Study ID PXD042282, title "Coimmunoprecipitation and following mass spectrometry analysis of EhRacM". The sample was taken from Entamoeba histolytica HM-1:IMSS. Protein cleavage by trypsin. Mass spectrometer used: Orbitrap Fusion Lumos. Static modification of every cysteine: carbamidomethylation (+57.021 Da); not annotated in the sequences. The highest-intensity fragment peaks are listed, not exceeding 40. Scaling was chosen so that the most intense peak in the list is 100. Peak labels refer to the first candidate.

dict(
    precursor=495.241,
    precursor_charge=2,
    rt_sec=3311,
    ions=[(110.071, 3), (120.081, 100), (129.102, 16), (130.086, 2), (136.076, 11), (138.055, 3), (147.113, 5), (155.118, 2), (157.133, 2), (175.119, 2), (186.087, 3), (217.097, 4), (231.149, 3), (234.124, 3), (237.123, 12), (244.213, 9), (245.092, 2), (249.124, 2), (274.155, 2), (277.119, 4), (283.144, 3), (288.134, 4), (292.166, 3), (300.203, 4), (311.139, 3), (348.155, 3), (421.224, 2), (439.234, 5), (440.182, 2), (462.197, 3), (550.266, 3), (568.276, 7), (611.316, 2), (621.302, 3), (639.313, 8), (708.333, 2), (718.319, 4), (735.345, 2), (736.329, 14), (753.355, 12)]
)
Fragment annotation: 120.081 F immonium, 136.076 Y immonium, 186.087 internal AN, 237.123 y2, 249.124 internal FE-CO, 274.155 b2-H2O, 277.119 internal FE, 283.144 internal YF-CO, 292.166 b2, 311.139 internal YF, 348.155 internal FEA, 421.224 b3-H2O, 439.234 b3, 440.182 internal YFE, 462.197 internal FEAN, 550.266 b4-H2O, 568.276 b4, 611.316 a5, 621.302 b5-H2O, 639.313 b5, 735.345 b6-H2O, 736.329 b6-NH3, 753.355 b6
Plausible peptides:
* KYFEANFA | 99%
Modifications: none; Molecular formula: C48H64N10O13; Theoretical neutral mass: 988.4654 Da; Explained intensity: 75%; Bonds covered: 5 of 7; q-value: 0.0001; Protein: START domain-containing protein (EHI_080260, C4M8Y1); Position in protein: 211-218; Species: Entamoeba histolytica; Precursor neutral mass: 988.467 Da